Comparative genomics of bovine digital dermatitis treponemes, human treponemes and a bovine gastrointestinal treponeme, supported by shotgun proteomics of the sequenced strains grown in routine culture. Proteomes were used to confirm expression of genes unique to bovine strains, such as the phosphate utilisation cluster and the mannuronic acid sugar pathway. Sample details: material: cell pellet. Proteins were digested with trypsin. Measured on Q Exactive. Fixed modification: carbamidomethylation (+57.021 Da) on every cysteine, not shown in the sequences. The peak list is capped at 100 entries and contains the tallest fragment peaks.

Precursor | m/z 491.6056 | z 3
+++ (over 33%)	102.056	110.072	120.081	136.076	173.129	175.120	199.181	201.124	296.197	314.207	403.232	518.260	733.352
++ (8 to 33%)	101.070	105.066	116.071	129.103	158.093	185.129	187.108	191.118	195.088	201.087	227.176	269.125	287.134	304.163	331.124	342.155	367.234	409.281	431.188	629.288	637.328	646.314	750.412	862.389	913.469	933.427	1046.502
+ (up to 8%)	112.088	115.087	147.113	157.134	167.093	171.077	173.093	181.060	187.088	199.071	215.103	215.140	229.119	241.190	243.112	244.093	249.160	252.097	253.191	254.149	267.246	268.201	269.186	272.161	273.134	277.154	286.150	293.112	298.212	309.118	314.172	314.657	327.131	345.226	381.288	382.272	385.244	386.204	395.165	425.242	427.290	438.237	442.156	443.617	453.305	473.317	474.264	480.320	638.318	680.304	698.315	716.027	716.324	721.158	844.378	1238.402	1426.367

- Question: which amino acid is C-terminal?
  R = arginine.

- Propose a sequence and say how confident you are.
  1) LLSLLAESQDVER (very high, 99%)

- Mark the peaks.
    175.120 y1
  304.163 y2
  403.232 y3
  518.260 y4
  646.314 y5
  733.352 y6
  862.389 y7
  933.427 y8
  1046.502 y9
  227.176 b2
  314.207 b3
  427.290 b4
  158.093 y1-NH3
  286.150 y2-H2O
  287.134 y2-NH3
  386.204 y3-NH3
  629.288 y5-NH3
  314.657 y5-H2O(2+)
  716.324 y6-NH3
  844.378 y7-H2O
  296.197 b3-H2O
  409.281 b4-H2O
  199.181 a2
  157.134 int(LA-CO)
  173.093 int(AE-CO)
  173.129 int(LS-CO)
  185.129 int(LA)
  187.108 int(DV-CO)
  201.087 int(AE)
  201.124 int(LS)
  215.103 int(DV)
  229.119 int(VE)
  244.093 int(QD)
  298.212 int(LLA)
  314.172 int(LAE)
  331.124 int(SQD)
  385.244 int(SLLA)
  101.070 Imm-Q
  102.056 Imm-E
  112.088 Imm-R-NH3